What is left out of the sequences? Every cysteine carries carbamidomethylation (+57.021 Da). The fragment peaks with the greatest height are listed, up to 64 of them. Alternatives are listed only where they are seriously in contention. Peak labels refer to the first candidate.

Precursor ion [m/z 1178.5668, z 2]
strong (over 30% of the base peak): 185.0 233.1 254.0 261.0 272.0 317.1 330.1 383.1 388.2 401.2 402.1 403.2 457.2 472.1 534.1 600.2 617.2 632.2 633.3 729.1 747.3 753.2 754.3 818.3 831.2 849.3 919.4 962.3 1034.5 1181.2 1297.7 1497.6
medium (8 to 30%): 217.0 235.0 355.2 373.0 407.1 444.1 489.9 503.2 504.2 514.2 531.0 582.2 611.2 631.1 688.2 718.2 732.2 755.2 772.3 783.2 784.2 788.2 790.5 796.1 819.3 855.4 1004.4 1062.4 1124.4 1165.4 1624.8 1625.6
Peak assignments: {"317.1": "y3 +AVK", "388.2": "y4 +A", "632.2": "y6 +ML", "747.3": "y7 +D", "818.3": "y8 +A", "919.4": "y9 +T", "1034.5": "y10 +D", "1165.4": "y11 +M", "784.2": "y15++", "1624.8": "y16 +G", "261.0": "b2 +IF", "732.2": "b7", "514.2": "b5-H2O", "233.1": "a2", "330.1": "a3", "819.3": "y8 13C", "1625.6": "y16 13C"}
Potential peptides: {"IFPSSEAGASLMMDTADMLAAVK": "99%"}
Monoisotopic mass: 2355.1160 Da
Explained intensity: 30%
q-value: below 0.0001
Protein: thiosulfate sulfurtransferase (Tery_4532, Q10W62)
Residues: 151-173
Taxon: Trichodesmium erythraeum
Order not fixed by the main ion series: I1-F2, P3-A7, A9-M12, M18-L19, A21-K23

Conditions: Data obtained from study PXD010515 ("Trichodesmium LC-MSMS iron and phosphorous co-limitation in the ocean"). Species sampled: Trichodesmium erythraeum IMS101. Recorded for this sample: strain: IMS101. Proteolytic enzyme: trypsin. For these measurements the instrument was Orbitrap Fusion. MS2 resolution: low (0.5 m/z tolerance).